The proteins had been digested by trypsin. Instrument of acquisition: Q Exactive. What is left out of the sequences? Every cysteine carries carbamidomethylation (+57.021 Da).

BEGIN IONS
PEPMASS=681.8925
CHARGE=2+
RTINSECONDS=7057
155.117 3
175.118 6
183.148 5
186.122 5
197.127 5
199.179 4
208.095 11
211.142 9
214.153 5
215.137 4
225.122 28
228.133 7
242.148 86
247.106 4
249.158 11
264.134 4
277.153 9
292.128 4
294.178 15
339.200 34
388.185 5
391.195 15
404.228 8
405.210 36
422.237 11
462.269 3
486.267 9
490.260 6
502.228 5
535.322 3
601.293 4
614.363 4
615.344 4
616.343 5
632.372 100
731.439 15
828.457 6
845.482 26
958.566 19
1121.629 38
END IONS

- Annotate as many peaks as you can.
  183.148 is PL-CO internal; 197.127 is VP internal; 211.142 is PL internal; 214.153 is a(2); 225.122 is b(2)-NH3; 228.133 is IN internal; 242.148 is b(2); 264.134 is QY-CO internal; 277.153 is y(2)-NH3; 292.128 is QY internal; 294.178 is y(2); 339.200 is PLQ internal; 388.185 is b(3)-NH3; 391.195 is YIN internal; 404.228 is y(3)-H2O; 405.210 is b(3); 422.237 is y(3); 486.267 is PLQF internal; 490.260 is YINV internal; 535.322 is y(4); 615.344 is y(5)-NH3; 632.372 is y(5); 731.439 is y(6); 828.457 is b(7); 845.482 is y(7); 958.566 is y(8); 1121.629 is y(9)

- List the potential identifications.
  * LQYINVPLQFK: confident, 99%

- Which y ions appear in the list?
  y2, y3, y4, y5, y6, y7, y8 and y9.

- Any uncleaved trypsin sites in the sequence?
  Zero.